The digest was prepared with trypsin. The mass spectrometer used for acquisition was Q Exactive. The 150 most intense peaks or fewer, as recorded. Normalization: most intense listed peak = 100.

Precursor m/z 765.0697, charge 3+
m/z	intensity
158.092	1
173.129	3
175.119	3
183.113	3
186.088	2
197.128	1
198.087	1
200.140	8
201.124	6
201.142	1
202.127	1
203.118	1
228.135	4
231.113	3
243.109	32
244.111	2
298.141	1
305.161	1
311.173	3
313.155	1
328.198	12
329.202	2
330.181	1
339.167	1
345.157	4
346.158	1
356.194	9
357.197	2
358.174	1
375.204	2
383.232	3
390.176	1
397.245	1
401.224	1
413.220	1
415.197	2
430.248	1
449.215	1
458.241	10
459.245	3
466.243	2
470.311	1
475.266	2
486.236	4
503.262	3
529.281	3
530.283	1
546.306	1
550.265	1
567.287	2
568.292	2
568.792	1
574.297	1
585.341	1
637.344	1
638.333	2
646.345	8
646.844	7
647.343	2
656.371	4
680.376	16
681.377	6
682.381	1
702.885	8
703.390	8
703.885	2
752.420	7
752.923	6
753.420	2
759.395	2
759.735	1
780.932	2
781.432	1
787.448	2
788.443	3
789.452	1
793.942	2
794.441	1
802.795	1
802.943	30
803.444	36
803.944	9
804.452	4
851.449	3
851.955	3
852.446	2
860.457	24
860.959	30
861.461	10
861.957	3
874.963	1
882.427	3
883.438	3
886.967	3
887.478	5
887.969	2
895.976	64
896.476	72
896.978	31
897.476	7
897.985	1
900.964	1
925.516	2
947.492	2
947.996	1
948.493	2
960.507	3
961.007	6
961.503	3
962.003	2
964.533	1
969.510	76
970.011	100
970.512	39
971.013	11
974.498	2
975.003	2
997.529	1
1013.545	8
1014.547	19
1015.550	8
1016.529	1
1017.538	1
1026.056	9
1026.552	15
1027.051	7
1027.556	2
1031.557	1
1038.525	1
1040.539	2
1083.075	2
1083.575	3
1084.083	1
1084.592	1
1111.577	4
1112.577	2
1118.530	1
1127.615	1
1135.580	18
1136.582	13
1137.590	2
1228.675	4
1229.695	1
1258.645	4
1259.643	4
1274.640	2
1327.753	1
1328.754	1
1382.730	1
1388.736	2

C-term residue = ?
It is arginine (R).

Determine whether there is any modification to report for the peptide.
No, there is none to report.

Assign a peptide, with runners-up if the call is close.
GANLFADTVLRPGVSDLTGSFR - near certain, 99%

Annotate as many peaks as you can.
175.119 = y1, 466.243 = y4, 567.287 = y5, 680.376 = y6, 882.427 = y8, 1038.525 = y10, 1135.580 = y11, 646.345 = y12 2+, 702.885 = y13 2+, 752.420 = y14 2+, 802.943 = y15 2+, 860.457 = y16 2+, 895.976 = y17 2+, 969.510 = y18 2+, 1026.056 = y19 2+, 1083.075 = y20 2+, 243.109 = b3, 356.194 = b4, 503.262 = b5, 574.297 = b6, 158.092 = y1-NH3, 305.161 = y2-NH3, 449.215 = y4-NH3, 550.265 = y5-NH3, 637.344 = y12-H2O 2+, 793.942 = y15-H2O 2+, 851.449 = y16-H2O 2+, 886.967 = y17-H2O 2+, 960.507 = y18-H2O 2+, 339.167 = b4-NH3, 486.236 = b5-NH3, 328.198 = a4, 475.266 = a5, 546.306 = a6, 759.395 = precursor-NH3 3+, 173.129 = int. TV-CO, 183.113 = int. TV-H2O, 186.088 = int. AN, 200.140 = int. NL-CO, 201.124 = int. TV, 228.135 = int. NL, 375.204 = int. NLF, 470.311 = int. TVLR, 201.142 = int. NL-CO iso1, 202.127 = int. TV iso1, 244.111 = b3 iso1, 329.202 = a4 iso1, 357.197 = b4 iso1, 646.844 = y12 2+ iso1, 647.343 = y12 2+ iso2, 681.377 = y6 iso1, 682.381 = y6 iso2, 703.390 = y13 2+ iso1, 703.885 = y13 2+ iso2, 752.923 = y14 2+ iso1, 753.420 = y14 2+ iso2, 759.735 = precursor-NH3 3+ iso1, 794.441 = y15-H2O 2+ iso1, 803.444 = y15 2+ iso1, 803.944 = y15 2+ iso2, 804.452 = y15 2+ iso3, 851.955 = y16-H2O 2+ iso1, 860.959 = y16 2+ iso1, 861.461 = y16 2+ iso2, 861.957 = y16 2+ iso3, 896.476 = y17 2+ iso1, 896.978 = y17 2+ iso2, 897.476 = y17 2+ iso3, 961.007 = y18-H2O 2+ iso1, 961.503 = y18-H2O 2+ iso2, 962.003 = y18-H2O 2+ iso3, 970.011 = y18 2+ iso1, 970.512 = y18 2+ iso2, 971.013 = y18 2+ iso3, 1026.552 = y19 2+ iso1, 1027.051 = y19 2+ iso2, 1027.556 = y19 2+ iso3, 1083.575 = y20 2+ iso1, 1084.083 = y20 2+ iso2, 1084.592 = y20 2+ iso3, 1136.582 = y11 iso1, 1137.590 = y11 iso2

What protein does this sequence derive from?
Dolichol-phosphate mannosyltransferase subunit 1 (FUG_LOCUS133215, A0A2H3GEA3, Gibberella zeae), residues 147 to 168.